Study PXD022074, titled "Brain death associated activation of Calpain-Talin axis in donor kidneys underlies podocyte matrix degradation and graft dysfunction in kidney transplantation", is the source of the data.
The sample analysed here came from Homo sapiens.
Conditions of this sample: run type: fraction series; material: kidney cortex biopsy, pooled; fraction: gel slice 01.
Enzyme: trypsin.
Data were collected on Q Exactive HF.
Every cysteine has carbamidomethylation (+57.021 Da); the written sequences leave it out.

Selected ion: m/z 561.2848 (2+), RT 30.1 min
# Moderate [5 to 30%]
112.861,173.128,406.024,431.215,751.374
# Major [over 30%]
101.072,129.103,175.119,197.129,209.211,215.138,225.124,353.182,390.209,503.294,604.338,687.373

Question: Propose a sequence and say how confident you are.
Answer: ELQM(ox)TLNTR
P(correct): 0.99

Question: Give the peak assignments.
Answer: {"215.138": "a2", "353.182": "b3-H2O", "687.373": "y6-CH4SO", "390.209": "y3", "175.119": "y1", "503.294": "y4", "604.338": "y5", "225.124": "b2-H2O", "101.072": "imm(Q)", "431.215": "y7-H2O²⁺", "751.374": "y6"}

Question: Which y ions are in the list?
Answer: y1, y3, y4, y5 and y6.

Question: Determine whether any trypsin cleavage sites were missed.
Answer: None present.

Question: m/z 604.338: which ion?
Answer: That peak, m/z 604.338, is y5: the last 5 residues (TLNTR), charge 1+.